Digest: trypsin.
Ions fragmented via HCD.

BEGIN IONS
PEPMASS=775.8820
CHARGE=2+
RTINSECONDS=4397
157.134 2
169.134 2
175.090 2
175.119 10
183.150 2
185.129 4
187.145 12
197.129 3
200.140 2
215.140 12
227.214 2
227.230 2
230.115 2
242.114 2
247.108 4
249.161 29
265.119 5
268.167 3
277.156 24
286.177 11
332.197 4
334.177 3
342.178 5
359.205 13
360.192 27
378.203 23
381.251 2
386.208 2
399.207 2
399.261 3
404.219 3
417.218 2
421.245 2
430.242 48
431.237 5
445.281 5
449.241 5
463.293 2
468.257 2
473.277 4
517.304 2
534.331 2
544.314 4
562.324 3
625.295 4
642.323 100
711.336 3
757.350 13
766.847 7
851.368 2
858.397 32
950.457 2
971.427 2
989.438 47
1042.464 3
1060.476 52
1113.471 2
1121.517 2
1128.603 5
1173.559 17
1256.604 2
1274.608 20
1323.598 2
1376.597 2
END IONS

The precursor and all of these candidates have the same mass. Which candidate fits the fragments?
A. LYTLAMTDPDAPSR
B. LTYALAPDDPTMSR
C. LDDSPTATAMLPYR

Option: A; peptide: LYTLAMTDPDAPSR. Matched ions (b and y): 14 for A, 7 for B and 1 for C.

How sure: 99%
What each peak is:
y6: 642.323
y10: 1060.476
y4: 430.242
y9: 989.438
y8: 858.397
a2: 249.161
b3-H2O: 360.192
b2: 277.156
b3: 378.203
y12: 1274.608
y11: 1173.559
y7: 757.350
y3: 359.205
internal TL-CO: 187.145
internal TL: 215.140
internal TLA: 286.177
y1: 175.119
internal YT: 265.119
internal YTLA: 449.241
y3-NH3: 342.178
internal YT-H2O: 247.108
b4-H2O: 473.277
b5-H2O: 544.314
internal LA: 185.129
y6-NH3: 625.295
internal TLA-H2O: 268.167
b5: 562.324
internal TL-H2O: 197.129
y10-H2O: 1042.464
b10: 1121.517
y9-H2O: 971.427
a5: 534.331
internal TLAM: 417.218
internal LA-CO: 157.134
y12-H2O: 1256.604